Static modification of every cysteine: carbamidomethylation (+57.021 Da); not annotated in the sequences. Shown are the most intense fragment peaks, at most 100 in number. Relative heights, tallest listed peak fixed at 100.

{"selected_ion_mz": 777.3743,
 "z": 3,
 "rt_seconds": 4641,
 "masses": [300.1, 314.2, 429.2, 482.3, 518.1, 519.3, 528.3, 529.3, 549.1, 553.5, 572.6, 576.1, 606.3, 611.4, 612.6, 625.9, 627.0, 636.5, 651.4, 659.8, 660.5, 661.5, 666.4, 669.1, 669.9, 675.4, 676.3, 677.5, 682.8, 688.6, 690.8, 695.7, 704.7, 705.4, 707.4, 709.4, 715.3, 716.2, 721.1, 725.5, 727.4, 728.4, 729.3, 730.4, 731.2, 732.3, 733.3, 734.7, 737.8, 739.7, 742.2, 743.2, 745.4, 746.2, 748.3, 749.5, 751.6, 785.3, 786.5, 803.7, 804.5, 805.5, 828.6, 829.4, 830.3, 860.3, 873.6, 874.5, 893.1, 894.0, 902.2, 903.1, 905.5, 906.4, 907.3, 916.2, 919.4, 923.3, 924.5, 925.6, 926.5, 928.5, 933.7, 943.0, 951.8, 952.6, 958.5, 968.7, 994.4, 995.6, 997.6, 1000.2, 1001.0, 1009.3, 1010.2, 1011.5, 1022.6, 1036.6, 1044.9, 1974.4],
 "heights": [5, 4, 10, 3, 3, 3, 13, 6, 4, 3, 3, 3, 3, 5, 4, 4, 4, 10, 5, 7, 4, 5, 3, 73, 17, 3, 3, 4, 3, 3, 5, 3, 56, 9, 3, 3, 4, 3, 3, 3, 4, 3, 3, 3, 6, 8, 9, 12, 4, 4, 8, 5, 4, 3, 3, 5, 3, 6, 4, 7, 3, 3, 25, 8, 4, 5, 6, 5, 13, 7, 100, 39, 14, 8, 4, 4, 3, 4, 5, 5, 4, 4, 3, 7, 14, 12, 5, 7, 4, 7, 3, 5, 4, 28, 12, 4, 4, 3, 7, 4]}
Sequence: (+42.01)-SLADVFTFAPATGHFFSTSER
Posterior probability: 0.90
Modified residues: acetylation on the N-terminus; Explained intensity: 48%; Backbone bonds with an ion: 8 of 20; Protein: Radial spoke head protein 9 homolog (TCDM_01558, V5B8M6); Organism: Trypanosoma cruzi; Residues the ladder does not order: L2-A3, T7-F8, P10-H14, F15-R21
Fragment annotation: 314.2: b3, 429.2: b4, 528.3: b5, 529.3: b5+i, 669.1: y12(2+), 675.4: b6, 704.7: y13(2+), 729.3: b14(2+), 734.7: y20(3+), 828.6: y15(2+), 873.6: y7, 893.1: y16-18(2+), 902.2: y16(2+), 905.5: b8-18, 906.4: b8-18+i, 923.3: b8, 951.8: y17(2+), 994.4: b9, 1009.3: y18(2+)

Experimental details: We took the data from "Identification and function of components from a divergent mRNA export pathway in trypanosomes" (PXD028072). The specimen is from Trypanosoma cruzi Dm28c. Experimental condition: strain: Dm28c; genotype: wild type. Proteolysis: trypsin. Measurements were performed with LTQ Orbitrap XL ETD as the instrument. Fragments were measured at unit resolution, so match them within 0.5 m/z.